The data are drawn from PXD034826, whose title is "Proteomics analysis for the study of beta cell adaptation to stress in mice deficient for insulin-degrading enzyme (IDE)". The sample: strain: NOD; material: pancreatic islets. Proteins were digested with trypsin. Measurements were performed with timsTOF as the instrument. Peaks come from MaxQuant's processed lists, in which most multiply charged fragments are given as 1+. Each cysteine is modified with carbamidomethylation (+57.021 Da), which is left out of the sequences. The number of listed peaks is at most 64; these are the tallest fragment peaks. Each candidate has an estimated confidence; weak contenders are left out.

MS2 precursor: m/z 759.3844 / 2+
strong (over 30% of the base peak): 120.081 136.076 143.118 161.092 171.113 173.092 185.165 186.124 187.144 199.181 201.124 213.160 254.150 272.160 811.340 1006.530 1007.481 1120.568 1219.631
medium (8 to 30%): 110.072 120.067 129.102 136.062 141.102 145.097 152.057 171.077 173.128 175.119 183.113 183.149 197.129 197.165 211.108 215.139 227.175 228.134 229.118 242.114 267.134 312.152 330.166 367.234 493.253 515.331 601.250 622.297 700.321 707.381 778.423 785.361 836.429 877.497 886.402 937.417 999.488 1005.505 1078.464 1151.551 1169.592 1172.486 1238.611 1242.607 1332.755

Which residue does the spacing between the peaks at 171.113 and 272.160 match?
Gap 101.047: threonine (T), residue mass 101.048.

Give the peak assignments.
  143.118 a2
  136.076 imm(Y)
  1006.530 b10
  161.092 y2
  272.160 b3
  254.150 b3-H2O
  171.113 b2
  1169.592 b11
  110.072 imm(H)
  1238.611 b12-H2O
  877.497 b9
  778.423 b8
  367.234 b4-H2O

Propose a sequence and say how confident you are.
* GITINAAHVEYSTAA (near certain)

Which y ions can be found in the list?
y2.

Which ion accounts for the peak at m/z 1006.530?
m/z 1006.530 is labelled b10, which refers to the first 10 residues (GITINAAHVE), charge 1+.